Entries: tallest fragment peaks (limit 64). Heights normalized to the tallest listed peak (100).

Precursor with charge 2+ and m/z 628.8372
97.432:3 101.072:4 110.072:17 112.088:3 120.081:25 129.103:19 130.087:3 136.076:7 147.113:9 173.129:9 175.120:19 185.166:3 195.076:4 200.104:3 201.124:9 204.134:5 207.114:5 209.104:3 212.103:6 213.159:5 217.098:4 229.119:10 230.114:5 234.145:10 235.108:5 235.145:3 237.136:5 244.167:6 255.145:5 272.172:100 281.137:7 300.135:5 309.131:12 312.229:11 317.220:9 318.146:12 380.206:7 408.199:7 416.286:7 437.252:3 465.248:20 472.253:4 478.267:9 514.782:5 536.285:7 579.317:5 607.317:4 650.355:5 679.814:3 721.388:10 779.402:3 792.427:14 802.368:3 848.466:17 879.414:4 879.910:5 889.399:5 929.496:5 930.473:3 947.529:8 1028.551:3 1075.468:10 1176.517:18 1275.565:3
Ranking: {"VEVHAAATPFSK": "99%"}
Molecular formula: C57H89N15O17
Calculated mass: 1255.6561 Da
Share of listed intensity explained: 34%
Taxon: Mus musculus
Measured neutral mass: 1255.660 Da
Stretches of unproven order: V1-E2, P9-F10
Explained peaks:
mz,ion
110.072,Imm-H
120.081,Imm-F
129.103,y1-H2O
130.087,y1-NH3
147.113,y1
201.124,a2
229.119,b2
234.145,y2
437.252,a4
465.248,b4
478.267,y4
514.782,y10(2+)
536.285,b5
579.317,y5
607.317,b6
650.355,y6
721.388,y7
779.402,b8
792.427,y8
929.496,y9
1028.551,y10

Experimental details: Organism(s): Mus musculus. FACS-sorted germ cells lysed in 5% SDS, reduced, alkylated, trypsin digested on S-Trap, StageTip desalted; nanoLC C18 120-min gradient, Q Exactive Plus data-dependent HCD top15, label-free quantification. Digestion of the proteins employed trypsin. The peptide ions were fragmented by HCD; the mass spectrometer was Q Exactive Plus.